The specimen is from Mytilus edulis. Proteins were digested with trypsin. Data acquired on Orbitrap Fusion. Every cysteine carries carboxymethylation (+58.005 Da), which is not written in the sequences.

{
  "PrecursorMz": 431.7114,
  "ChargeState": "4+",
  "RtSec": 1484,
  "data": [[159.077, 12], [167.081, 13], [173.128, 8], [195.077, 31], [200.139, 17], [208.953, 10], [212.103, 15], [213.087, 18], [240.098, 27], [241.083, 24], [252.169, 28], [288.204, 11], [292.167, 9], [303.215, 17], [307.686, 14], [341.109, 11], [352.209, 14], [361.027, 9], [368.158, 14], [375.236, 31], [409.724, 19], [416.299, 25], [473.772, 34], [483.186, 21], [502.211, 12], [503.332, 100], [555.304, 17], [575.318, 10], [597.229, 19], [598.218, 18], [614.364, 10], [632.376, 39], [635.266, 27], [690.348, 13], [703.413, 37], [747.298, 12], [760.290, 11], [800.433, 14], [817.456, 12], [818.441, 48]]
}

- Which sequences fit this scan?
  QEQDNYKN(deam)AESLRK
Assignment confidence: very high, 99%
Lower-ranked matches: none

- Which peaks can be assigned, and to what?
  200.14 y3-NH3²⁺
240.10 b2-H2O
241.08 b2-NH3
252.17 y4²⁺
292.17 YK internal
303.22 y2
307.69 y5-H2O²⁺
352.21 y6²⁺
368.16 b3-H2O
409.72 y7²⁺
416.30 y3
473.77 y8²⁺
483.19 b4-H2O
502.21 b8-H2O²⁺
503.33 y4
555.30 y9²⁺
597.23 b5-H2O
598.22 b5-NH3
614.36 y5-H2O
632.38 y5
703.41 y6
760.29 b6-H2O
800.43 y7-H2O
818.44 y7

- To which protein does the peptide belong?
  Paramyosin (MEDL_24660, A0A8S3RM96), residues 698 to 711.

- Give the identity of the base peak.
  Identity of m/z 503.332: y4 - the last 4 residues (SLRK), charge 1+.

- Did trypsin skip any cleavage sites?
  2, after K7 and R13.